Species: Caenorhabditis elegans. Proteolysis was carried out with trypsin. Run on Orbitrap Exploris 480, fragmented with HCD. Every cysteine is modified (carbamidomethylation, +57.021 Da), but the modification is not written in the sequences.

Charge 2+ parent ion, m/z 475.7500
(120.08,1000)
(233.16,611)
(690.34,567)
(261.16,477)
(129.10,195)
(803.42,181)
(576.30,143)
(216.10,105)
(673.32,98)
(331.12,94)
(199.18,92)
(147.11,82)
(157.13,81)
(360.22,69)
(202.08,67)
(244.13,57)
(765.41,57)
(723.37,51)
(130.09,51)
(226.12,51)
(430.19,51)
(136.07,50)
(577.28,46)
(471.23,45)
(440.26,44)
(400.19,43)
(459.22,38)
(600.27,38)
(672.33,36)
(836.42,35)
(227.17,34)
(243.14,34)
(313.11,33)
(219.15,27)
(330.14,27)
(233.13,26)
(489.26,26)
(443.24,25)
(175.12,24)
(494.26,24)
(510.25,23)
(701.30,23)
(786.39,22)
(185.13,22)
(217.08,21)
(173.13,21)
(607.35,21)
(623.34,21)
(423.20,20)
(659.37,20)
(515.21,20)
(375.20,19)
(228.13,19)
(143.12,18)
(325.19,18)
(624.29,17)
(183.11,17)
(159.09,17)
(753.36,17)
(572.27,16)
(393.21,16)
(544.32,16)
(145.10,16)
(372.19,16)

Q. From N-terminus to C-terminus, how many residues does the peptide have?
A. It has 8 residues.

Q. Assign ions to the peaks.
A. 147.11 y1 +K, 360.22 y3 +VN, 489.26 y4 +E, 576.30 y5 +S, 803.42 y7 +LN, 261.16 b2 +FL, 375.20 b3 +N, 690.34 b6 +SEV, 129.10 y1-18, 130.09 y1-17, 243.14 y2-18, 244.13 y2-17, 786.39 y7-17, 393.21 y7-18^2, 672.33 b6-18, 673.32 b6-17, 233.16 a2, 202.08 int(NS), 217.08 int(SE), 228.13 int(LN), 313.11 int(NSE-18), 331.12 int(NSE), 430.19 int(NSEV), 120.08 Imm-F

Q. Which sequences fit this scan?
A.
1) FLNSEVNK (0.99)